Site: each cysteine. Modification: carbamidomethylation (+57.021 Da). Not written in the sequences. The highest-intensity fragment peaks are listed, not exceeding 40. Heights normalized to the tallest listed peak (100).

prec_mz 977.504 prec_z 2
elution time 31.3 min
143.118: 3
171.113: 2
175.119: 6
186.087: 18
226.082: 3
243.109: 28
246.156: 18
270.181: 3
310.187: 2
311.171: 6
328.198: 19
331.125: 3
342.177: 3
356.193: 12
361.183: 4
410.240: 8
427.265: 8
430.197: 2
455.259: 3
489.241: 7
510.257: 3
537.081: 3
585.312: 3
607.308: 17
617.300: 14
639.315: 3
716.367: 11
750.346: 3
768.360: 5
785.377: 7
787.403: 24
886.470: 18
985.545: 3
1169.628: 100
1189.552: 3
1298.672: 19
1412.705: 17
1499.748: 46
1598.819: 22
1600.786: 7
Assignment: GQGIVSNEPSVVAVQQDAR - 99%
Modifications: none | Formula: C81H136N26O30 | Monoisotopic mass: 1952.9916 Da | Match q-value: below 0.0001 | From protein: Cell shape-determining protein MreB (mreB, A0A7Y4M679) | Protein positions: 28-46 | Protein's organism: Myxococcus xanthus | Order not shown by the fragments: G1-Q2, P9-S10
Peak annotations: 143.118 -> int GI-CO, 171.113 -> int GI, 175.119 -> y1, 186.087 -> b2, 226.082 -> b3-NH3, 243.109 -> b3, 246.156 -> y2, 270.181 -> int GIV, 328.198 -> a4, 331.125 -> int SNE, 356.193 -> b4, 361.183 -> y3, 427.265 -> a5, 455.259 -> b5, 489.241 -> y4, 585.312 -> y11++, 617.300 -> y5, 639.315 -> b7-NH3, 716.367 -> y6, 768.360 -> b8-NH3, 785.377 -> b8, 787.403 -> y7, 886.470 -> y8, 985.545 -> y9, 1169.628 -> y11, 1298.672 -> y12, 1412.705 -> y13, 1499.748 -> y14, 1598.819 -> y15

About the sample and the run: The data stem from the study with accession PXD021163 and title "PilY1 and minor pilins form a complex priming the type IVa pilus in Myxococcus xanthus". organism=Myxococcus xanthus DK 1622. Sample conditions: strain: DK1622 derivative. Proteolysis was carried out with trypsin. Note that the instrument was Q Exactive.